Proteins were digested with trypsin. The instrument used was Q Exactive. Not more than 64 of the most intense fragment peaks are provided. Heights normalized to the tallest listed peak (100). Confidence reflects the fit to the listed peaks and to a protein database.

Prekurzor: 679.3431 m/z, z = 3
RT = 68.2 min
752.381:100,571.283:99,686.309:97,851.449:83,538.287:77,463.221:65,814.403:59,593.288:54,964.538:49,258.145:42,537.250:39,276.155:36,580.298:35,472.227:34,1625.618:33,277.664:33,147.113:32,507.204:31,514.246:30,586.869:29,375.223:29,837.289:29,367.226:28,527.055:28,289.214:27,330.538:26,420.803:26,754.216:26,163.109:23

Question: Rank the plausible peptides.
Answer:
1. LRGEDDKEELVVDYVEK (very strong)

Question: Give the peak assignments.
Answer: 147.113 is y1, 258.145 is y2-H2O, 276.155 is y2, 375.223 is y3, 463.221 is b8-H2O(2+), 472.227 is b8(2+), 507.204 is internal-DYVE, 538.287 is y4, 571.283 is b5, 593.288 is b10(2+), 686.309 is b6, 752.381 is y6, 814.403 is b7, 851.449 is y7, 964.538 is y8

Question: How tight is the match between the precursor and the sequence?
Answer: Referenced to the computed m/z of 679.3443, the error is -1.7 ppm.

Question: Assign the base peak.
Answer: What appears at m/z 752.381 is y6, namely the last 6 residues (VDYVEK), charge 1+.